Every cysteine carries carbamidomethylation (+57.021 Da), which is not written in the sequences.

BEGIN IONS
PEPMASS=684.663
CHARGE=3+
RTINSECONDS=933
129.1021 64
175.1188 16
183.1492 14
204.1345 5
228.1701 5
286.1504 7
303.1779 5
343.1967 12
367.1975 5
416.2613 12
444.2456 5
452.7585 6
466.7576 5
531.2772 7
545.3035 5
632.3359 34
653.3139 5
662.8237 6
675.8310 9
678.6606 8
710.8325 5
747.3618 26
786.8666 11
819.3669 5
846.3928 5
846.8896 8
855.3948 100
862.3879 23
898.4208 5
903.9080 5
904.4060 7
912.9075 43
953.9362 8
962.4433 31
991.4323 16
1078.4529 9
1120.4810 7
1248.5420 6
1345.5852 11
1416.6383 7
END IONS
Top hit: KVDHRAPGAEEDDSELQR
Certainty: secure, 99%
Modifications: none | Chemical formula: C83H134N28O33 | Calculated monoisotopic mass: 2050.9668 Da | Intensity explained: 76% | Bonds covered: 15 of 17 | Protein: Nuclear cap-binding protein subunit 3 (NCBP3, Q53F19) | Location: 562-579 | Species: Homo sapiens | Measured neutral mass: 2050.967 Da | Order not fixed by the main ion series: R5-A6, G8-A9
Annotation:
mz,ion
855.39,y15++
912.91,y16++
632.34,y5+
962.44,y17++
747.36,y6+
862.39,y7+
175.12,y1+
991.43,y8+
343.20,b3+
416.26,y3+
786.87,y14++
1345.59,y12+
953.94,y17-NH3++
678.66,parent-H2O+++
846.89,y15-NH3++
531.28,b10++
1120.48,y9+
904.41,y16-H2O++ M+1
286.15,y2-NH3+
1248.54,y11+
846.39,y15-H2O++
903.91,y16-H2O++
466.76,b9++
545.30,y4+
710.83,b13++
653.31,b12++
303.18,y2+
228.17,b2+

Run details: Origin (species): Homo sapiens. Experimental condition: clinical group: histologically normal; time: fetal; material: ovary; extract: basic reversed-phase peptide fractionation; method: basic reversed-phase fractionation, LTQ Orbitrap Elite; fraction: 05. Digestion: trypsin. For these spectra the fragmentation method was HCD.